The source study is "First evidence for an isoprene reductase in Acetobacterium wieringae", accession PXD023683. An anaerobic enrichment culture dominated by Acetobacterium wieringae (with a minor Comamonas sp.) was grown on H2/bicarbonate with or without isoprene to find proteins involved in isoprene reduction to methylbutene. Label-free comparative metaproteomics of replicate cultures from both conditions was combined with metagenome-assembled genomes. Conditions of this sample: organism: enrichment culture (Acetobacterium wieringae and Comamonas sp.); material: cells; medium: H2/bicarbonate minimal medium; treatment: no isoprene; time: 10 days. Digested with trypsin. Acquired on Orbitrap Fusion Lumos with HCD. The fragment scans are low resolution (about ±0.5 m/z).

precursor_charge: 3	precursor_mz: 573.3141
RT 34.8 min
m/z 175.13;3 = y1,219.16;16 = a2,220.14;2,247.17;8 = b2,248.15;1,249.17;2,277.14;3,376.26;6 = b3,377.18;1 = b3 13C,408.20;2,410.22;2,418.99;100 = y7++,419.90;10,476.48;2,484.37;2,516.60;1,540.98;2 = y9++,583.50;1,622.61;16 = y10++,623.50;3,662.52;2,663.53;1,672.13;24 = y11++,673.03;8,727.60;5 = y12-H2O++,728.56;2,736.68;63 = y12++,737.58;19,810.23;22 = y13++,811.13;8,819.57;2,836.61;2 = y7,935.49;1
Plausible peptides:
1. VFEVYEDPRVPLVR - near certain
Modifications: none; Chemical formula: C80H124N20O22; Matched intensity: 79%; Backbone bonds with an ion: 7 of 13